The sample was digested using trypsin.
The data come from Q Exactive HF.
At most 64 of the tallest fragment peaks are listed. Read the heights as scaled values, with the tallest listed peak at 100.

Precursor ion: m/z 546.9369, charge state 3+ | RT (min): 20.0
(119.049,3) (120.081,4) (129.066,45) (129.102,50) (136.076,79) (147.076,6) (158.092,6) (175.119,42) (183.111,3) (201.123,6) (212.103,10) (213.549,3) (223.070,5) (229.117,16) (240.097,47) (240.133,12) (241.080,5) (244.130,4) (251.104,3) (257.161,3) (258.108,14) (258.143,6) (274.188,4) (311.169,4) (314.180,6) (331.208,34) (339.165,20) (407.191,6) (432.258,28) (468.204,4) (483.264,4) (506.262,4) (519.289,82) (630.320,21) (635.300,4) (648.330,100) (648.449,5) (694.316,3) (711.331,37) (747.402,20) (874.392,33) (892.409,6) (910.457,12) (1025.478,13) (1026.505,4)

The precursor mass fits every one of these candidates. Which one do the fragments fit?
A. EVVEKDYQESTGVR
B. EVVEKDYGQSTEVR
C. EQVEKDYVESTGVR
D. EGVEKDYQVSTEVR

C: EQVEKDYVESTGVR.

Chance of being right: 99%
Annotated peaks:
- y6, 648.330
- y5, 519.289
- immonium Y, 136.076
- b2-H2O, 240.097
- y1, 175.119
- b6-H2O, 711.331
- y3, 331.208
- b7-H2O, 874.392
- y4, 432.258
- y6-H2O, 630.320
- y7, 747.402
- b3-H2O, 339.165
- int VE, 229.117
- b2, 258.108
- y9, 1025.478
- int EK-H2O, 240.133
- y8, 910.457
- int VE-CO, 201.123
- int EK, 258.143
- b7, 892.409
- y1-NH3, 158.092
- y3-NH3, 314.180
- int KDY, 407.191
- b2-NH3, 241.080
- b4-H2O, 468.204
- int KD, 244.130
- int KDYV, 506.262
- y2, 274.188
- y2-NH3, 257.161